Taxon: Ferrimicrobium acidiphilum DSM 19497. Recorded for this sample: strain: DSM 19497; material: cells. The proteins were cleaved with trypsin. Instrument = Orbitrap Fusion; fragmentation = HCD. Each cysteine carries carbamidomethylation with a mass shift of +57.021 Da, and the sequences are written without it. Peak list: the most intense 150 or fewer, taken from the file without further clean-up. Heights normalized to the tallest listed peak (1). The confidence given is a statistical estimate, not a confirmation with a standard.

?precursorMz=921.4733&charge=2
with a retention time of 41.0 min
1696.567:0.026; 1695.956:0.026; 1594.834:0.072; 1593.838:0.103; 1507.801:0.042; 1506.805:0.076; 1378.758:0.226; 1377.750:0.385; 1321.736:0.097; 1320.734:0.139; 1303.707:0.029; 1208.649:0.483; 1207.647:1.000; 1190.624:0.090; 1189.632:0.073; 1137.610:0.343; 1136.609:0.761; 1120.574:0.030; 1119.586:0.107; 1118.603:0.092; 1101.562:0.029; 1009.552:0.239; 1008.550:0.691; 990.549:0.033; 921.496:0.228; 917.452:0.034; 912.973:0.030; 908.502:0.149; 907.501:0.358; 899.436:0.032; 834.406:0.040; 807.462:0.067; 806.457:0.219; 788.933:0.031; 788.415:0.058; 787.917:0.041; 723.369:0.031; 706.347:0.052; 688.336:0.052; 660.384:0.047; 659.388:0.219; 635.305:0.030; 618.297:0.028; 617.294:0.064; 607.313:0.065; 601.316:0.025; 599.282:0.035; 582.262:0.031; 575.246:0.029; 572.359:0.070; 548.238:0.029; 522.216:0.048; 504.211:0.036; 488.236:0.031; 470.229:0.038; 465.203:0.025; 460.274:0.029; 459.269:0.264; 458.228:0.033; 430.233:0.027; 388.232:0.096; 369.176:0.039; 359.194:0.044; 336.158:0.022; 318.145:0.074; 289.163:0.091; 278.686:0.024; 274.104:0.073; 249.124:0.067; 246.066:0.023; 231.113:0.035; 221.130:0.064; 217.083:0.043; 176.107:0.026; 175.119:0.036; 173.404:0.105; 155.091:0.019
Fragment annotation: 175.119 y1 | 289.163 y2 | 388.232 y3 | 459.269 y4 | 572.359 y5 | 659.388 y6 | 806.457 y7 | 907.501 y8 | 1008.550 y9 | 1136.609 y10 | 1207.647 y11 | 1320.734 y12 | 1377.750 y13 | 1506.805 y14 | 1593.838 y15 | 249.124 b2 | 336.158 b3 | 465.203 b4 | 522.216 b5 | 635.305 b6 | 706.347 b7 | 834.406 b8 | 990.549 y9-18 | 1118.603 y10-18 | 1119.586 y10-17 | 1189.632 y11-18 | 1190.624 y11-17 | 1303.707 y12-17 | 788.415 y15-18^2 | 231.113 b2-18 | 318.145 b3-18 | 504.211 b5-18 | 617.294 b6-18 | 688.336 b7-18 | 917.452 b9-18 | 221.130 a2 | 607.313 a6 | 912.973 p-17^2 | 217.083 int(SQ[+0.9840]) | 274.104 int(SQ[+0.9840]G) | 460.274 y4 M+1 | 618.297 b6-18 M+1 | 807.462 y7 M+1 | 908.502 y8 M+1 | 1009.552 y9 M+1 | 1137.610 y10 M+1 | 1208.649 y11 M+1 | 1321.736 y12 M+1 | 1378.758 y13 M+1 | 1507.801 y14 M+1 | 1594.834 y15 M+1
Putative peptide: FTSQ[+0.9840]GLAQTTFSIAVNR
Posterior probability: 99%
Modified residues: deamidation on Q4
Calculated mass: 1840.9319 Da
From protein: Single-stranded DNA-binding protein (ssb, A0A0D8FW67)
Position in protein: 21-37